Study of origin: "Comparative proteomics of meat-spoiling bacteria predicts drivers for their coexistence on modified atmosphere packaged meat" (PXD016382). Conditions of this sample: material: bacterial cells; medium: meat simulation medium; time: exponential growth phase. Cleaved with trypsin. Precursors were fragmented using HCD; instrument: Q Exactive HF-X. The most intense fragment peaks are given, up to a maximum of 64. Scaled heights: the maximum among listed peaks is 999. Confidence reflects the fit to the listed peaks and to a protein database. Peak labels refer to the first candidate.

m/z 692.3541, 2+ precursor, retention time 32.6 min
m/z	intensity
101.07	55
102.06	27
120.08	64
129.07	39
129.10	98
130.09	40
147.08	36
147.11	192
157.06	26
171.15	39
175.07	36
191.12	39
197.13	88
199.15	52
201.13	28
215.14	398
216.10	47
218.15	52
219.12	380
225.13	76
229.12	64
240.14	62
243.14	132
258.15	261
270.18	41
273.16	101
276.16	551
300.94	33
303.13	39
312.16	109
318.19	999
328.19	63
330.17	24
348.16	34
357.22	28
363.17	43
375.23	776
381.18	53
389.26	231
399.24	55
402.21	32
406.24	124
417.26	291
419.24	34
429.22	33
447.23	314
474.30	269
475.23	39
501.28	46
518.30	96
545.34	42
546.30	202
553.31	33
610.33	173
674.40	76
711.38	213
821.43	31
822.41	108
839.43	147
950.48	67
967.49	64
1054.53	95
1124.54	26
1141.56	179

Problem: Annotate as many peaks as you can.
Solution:
147.11 y1 +K
218.15 y2 +A
406.24 y4 +ST
553.31 y5 +F
610.33 y6 +G
711.38 y7 +T
839.43 y8 +Q
967.49 y9 +Q
1054.53 y10 +S
1141.56 y11 +S
243.14 b2 +EL
330.17 b3 +S
129.10 y1-H2O
130.09 y1-NH3
201.13 y2-NH3
821.43 y8-H2O
822.41 y8-NH3
950.48 y9-NH3
1124.54 y11-NH3
225.13 b2-H2O
312.16 b3-H2O
102.06 a1
215.14 a2
303.13 internal SSQ
101.07 imm. Q
120.08 imm. F

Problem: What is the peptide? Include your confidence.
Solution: {"ELSSQQTGFSTAK": "very high"}

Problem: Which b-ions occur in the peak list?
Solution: b2 and b3.